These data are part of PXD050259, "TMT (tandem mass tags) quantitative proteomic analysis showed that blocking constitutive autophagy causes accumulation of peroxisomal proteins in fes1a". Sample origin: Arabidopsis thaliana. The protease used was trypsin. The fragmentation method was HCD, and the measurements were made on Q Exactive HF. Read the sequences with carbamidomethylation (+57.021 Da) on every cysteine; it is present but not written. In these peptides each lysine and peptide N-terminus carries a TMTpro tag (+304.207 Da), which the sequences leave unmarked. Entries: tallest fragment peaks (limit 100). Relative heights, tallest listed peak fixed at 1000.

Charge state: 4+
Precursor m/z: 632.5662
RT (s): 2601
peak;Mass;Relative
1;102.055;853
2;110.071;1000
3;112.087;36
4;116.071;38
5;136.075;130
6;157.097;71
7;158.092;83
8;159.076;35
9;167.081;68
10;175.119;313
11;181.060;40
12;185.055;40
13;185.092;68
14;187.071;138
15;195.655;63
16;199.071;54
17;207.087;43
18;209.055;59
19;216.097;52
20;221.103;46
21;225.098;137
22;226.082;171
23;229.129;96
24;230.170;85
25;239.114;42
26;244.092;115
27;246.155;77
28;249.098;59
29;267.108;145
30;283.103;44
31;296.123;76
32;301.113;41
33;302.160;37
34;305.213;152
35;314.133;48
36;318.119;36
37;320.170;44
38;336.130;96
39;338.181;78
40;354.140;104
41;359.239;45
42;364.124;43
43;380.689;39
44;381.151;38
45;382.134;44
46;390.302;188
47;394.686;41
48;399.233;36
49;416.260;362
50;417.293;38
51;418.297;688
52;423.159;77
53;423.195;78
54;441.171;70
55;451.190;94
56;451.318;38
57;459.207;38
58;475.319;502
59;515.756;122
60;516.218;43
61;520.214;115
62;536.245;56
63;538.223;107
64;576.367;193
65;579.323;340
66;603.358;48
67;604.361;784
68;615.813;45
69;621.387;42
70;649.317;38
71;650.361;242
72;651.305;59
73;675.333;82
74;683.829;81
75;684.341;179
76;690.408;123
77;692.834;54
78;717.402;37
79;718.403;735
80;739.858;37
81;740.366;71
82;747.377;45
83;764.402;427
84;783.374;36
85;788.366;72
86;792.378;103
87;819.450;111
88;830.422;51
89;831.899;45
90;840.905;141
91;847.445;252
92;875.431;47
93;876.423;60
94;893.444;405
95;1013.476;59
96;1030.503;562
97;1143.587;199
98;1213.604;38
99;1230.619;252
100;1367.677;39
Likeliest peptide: IGENEPSEHSIHENAYGLAR [99%]
Precursor error: -2.6 ppm | Share of listed intensity explained: 90% | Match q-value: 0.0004 | Measured neutral mass: 2526.236 Da
Fragment assignments: 102.055 -> immonium E; 110.071 -> immonium H; 112.087 -> immonium R-NH3; 136.075 -> immonium Y; 157.097 -> internal-PS-CO; 158.092 -> y1-NH3; 159.076 -> internal-GE-CO; 167.081 -> internal-PS-H2O; 175.119 -> y1; 185.092 -> internal-PS; 187.071 -> internal-GE; 207.087 -> internal-HS-H2O; 216.097 -> internal-EN-CO; 225.098 -> internal-HS; 226.082 -> internal-EN-H2O; 229.129 -> y2-NH3; 239.114 -> internal-EH-CO; 244.092 -> internal-EN; 246.155 -> y2; 249.098 -> internal-EH-H2O; 267.108 -> internal-EH; 283.103 -> internal-GEN-H2O; 296.123 -> internal-EPS-H2O; 301.113 -> internal-GEN; 305.213 -> tag ion; 314.133 -> internal-EPS; 320.170 -> internal-HSI-H2O; 336.130 -> internal-SEH-H2O; 338.181 -> internal-HSI; 354.140 -> internal-SEH; 359.239 -> y3; 381.151 -> internal-HEN; 390.302 -> a1; 399.233 -> y4-NH3; 416.260 -> y4; 418.297 -> b1; 441.171 -> internal-SEHS; 451.190 -> internal-PSEH; 475.319 -> b2; 515.756 -> y9 2+; 538.223 -> internal-PSEHS; 576.367 -> a3; 579.323 -> y5; 604.361 -> b3; 615.813 -> y11 2+; 649.317 -> b9 2+; 650.361 -> y6; 651.305 -> internal-PSEHSI; 675.333 -> y12-H2O 2+; 683.829 -> b10-H2O 2+; 684.341 -> y12 2+; 690.408 -> a4; 692.834 -> b10 2+; 718.403 -> b4; 739.858 -> y13-H2O 2+; 740.366 -> b11-H2O 2+; 747.377 -> y7-NH3; 764.402 -> y7; 783.374 -> y14-H2O 2+; 792.378 -> y14 2+; 819.450 -> a5; 830.422 -> b5-NH3; 831.899 -> y15-H2O 2+; 840.905 -> y15 2+; 847.445 -> b5; 875.431 -> y8-H2O; 876.423 -> y8-NH3; 893.444 -> y8; 1013.476 -> y9-NH3; 1030.503 -> y9; 1143.587 -> y10; 1230.619 -> y11; 1367.677 -> y12